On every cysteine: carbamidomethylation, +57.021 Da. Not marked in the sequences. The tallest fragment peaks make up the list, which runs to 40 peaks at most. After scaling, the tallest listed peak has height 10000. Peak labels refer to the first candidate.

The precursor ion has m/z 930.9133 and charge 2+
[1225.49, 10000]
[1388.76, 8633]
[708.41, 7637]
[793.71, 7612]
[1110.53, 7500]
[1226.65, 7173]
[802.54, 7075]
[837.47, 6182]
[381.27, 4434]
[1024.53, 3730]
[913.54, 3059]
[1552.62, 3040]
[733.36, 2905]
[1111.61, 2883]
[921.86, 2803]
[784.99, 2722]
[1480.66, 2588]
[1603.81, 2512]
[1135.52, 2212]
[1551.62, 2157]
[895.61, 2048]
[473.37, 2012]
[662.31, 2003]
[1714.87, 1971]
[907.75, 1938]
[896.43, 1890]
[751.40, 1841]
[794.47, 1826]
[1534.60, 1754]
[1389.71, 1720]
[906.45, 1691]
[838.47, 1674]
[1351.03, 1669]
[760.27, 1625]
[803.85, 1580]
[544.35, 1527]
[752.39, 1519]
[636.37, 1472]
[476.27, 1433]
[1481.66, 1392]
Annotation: 1225.49 y11+ | 1388.76 y12+ | 708.41 y7+ | 1110.53 y10+ | 1226.65 y11+ iso1 | 802.54 y14++ | 837.47 y8+ | 381.27 y3+ | 1024.53 b8+ | 733.36 b6-H2O+ | 1111.61 y10+ iso1 | 921.86 parent-H2O++ | 1480.66 b13+ | 1603.81 y14+ | 1135.52 b9-H2O+ | 1551.62 b14+ | 895.61 y15++ | 473.37 b4+ | 1714.87 b15+ | 751.40 b6+ | 1534.60 b14-NH3+ | 1389.71 y12+ iso1 | 906.45 y9-H2O+ | 838.47 y8+ iso1 | 636.37 b5+ | 1481.66 b13+ iso1
Best hit: AWSQYDWSEGGNVAYK
Est. probability: 0.99
Elemental formula: C85H113N21O27
Calculated mass: 1859.8115 Da
Mass error: +0.3 ppm
Backbone bonds with an ion: 10 of 15
From protein: Uncharacterized protein (ACA1_164740, L8GSP2)
Position in protein: 134-149
Observed mass: 1859.812 Da

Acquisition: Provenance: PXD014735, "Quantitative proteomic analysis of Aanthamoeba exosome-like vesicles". In terms of species, the sample is from Acanthamoeba castellanii. Sample details: strain: ATCC 30010; material: extracellular vesicles from culture supernatant; medium: PYG medium (proteose peptone yeast extract glucose); extract: exosome-like vesicle protein, trypsin digest, desalted. Digestion protease: trypsin. The measurements used LTQ Orbitrap as the mass spectrometer and CID for fragmentation. Fragments were measured at unit resolution, so match them within 0.5 m/z.